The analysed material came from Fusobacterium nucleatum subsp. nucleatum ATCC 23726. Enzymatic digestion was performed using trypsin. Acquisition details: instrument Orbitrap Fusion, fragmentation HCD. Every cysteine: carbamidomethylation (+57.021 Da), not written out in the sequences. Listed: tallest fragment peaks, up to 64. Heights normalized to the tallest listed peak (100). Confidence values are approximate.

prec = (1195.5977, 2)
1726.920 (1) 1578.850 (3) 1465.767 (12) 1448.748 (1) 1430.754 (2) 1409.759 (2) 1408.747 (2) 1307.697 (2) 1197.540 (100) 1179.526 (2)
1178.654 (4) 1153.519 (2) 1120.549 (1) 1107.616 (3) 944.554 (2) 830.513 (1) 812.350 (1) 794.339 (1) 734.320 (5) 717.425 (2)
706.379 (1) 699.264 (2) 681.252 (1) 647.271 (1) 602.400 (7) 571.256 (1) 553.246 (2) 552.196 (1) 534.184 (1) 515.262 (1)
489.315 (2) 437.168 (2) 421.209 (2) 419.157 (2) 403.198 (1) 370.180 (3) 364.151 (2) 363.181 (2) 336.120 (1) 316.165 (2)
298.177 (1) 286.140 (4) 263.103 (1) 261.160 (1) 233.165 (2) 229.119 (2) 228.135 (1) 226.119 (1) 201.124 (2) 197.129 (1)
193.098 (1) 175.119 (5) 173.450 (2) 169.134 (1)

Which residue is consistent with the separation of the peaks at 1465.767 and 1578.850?
That is a gap of 113.083, so it matches leucine or isoleucine (L/I) (residue mass 113.084).

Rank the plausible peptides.
IDGYTDFIGTEAYNLDLSVKR
Estimated probability: 0.99

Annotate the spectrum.
* 175.119 = y1
* 201.124 = a2
* 229.119 = b2
* 286.140 = b3
* 336.120 = int. DGY
* 364.151 = int. TDF
* 437.168 = int. DGYT
* 489.315 = y4
* 602.400 = y5
* 647.271 = b6-H2O
* 717.425 = y6
* 794.339 = b7-H2O
* 812.350 = b7
* 830.513 = y7
* 944.554 = y8
* 1107.616 = y9
* 1178.654 = y10
* 1307.697 = y11
* 1408.747 = y12
* 1409.759 = y12 M+1
* 1448.748 = y13-NH3
* 1465.767 = y13
* 1578.850 = y14

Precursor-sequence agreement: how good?
The calculated m/z is 1195.5974, so the error is +0.3 ppm.

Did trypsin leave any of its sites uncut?
Missed cleavages: 1; C-terminal to K20.